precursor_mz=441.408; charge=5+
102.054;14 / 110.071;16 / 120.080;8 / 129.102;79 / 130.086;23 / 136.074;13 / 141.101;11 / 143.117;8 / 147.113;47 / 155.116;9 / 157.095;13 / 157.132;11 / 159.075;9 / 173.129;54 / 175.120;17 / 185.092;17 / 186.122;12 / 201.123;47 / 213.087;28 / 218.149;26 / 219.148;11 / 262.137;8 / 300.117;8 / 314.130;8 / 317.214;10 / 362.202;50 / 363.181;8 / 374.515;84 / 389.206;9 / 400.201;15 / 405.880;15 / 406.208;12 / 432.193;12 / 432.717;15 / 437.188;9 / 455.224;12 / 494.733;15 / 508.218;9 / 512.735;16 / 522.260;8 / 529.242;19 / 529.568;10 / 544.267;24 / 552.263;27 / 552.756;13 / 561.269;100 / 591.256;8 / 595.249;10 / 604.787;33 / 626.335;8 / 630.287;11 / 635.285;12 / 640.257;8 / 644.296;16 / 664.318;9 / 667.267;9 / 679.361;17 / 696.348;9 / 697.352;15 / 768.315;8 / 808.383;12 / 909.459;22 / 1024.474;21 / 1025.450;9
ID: GGH[Carbamidomethyl]GAASPSDKGAHPSGGADDVAK - less likely, 30% / [Carbamidomethyl]-GGHGAASPSDKGAHPSGGADDVAK - less likely, 5% / something unlisted - more likely than not, 65%
Same sequence; the site is what is uncertain.
Neutral mass: 2202.004 Da
Explained peaks, taking the likeliest candidate:
H immonium 110.071
y1-H2O 129.102
y1-NH3 130.086
y1 147.113
y2-NH3 201.123
y2 218.149
PSD internal 300.117
y3 317.214
b5 437.188
b6 508.218
b18+++ 529.242
b20+++ 591.256
b7 595.249
b14-H2O++ 635.285
b14++ 644.296

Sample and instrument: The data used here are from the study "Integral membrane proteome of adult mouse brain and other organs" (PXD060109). The biological material was derived from Mus musculus. The sample: genotype: wild type; material: bladder; extract: integral membrane fraction (carbonate-extracted); time: adult. Enzyme: trypsin.